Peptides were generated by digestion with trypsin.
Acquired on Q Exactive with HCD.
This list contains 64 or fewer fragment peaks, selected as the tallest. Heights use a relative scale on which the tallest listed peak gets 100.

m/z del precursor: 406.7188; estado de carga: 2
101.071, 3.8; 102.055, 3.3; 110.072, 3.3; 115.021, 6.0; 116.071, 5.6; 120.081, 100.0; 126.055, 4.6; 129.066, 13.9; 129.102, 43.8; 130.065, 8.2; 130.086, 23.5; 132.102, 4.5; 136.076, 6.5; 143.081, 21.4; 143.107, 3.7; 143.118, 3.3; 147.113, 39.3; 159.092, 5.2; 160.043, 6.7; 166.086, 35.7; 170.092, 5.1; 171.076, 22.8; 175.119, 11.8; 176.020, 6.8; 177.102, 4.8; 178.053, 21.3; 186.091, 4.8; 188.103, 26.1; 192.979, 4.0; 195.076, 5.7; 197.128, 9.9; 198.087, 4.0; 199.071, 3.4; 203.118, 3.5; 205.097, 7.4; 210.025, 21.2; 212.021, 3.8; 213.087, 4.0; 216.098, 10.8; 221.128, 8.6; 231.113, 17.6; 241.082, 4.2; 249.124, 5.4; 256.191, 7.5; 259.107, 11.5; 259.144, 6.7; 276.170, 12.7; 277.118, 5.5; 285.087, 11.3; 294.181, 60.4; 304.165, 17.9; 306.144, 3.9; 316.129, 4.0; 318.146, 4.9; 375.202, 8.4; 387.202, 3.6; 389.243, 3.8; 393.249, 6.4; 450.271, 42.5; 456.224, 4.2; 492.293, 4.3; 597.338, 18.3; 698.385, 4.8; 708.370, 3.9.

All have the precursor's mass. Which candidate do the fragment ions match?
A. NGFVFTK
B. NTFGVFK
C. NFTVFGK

NTFGVFK, option B.

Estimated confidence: 99%
Explained peaks:
ion	m/z
F immonium	120.08
y1-H2O	129.10
y1-NH3	130.09
y1	147.11
int FG-CO	177.10
a2	188.10
b2-H2O	198.09
b2-NH3	199.07
int FG	205.10
b2	216.10
int TF-CO	221.13
int TF-H2O	231.11
int TF	249.12
y2-H2O	276.17
y2	294.18
int FGV	304.17
int TFG	306.14
y3	393.25
y4	450.27
y5	597.34
y6	698.39